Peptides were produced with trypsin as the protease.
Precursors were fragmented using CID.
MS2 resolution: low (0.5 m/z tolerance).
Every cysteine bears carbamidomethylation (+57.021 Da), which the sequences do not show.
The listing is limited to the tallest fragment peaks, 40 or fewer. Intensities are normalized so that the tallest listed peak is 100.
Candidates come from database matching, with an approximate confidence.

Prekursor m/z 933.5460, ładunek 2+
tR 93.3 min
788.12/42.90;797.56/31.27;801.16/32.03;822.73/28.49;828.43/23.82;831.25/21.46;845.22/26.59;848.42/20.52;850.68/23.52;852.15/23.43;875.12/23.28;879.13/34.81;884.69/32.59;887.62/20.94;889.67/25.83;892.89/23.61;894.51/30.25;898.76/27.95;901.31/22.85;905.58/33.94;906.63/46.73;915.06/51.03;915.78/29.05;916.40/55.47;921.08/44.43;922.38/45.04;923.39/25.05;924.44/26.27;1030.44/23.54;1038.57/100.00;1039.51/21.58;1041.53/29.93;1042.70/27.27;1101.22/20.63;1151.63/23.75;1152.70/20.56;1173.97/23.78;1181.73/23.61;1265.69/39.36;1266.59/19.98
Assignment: FGSPVLNLPEVAIIALGR - 0.90
Molecular formula: C87H144N22O23
Calculated monoisotopic mass: 1865.0775 Da
Precursor error: -0.0 ppm
Matched intensity: 23%
Residues whose order the peaks leave open: F1-S3, P4-L6, P9-R18
Assignments: 788.12 -> y15++ | 828.43 -> b8 | 1038.57 -> y10 | 1039.51 -> y10 13C | 1151.63 -> y11 | 1152.70 -> y11 13C | 1265.69 -> y12 | 1266.59 -> y12 13C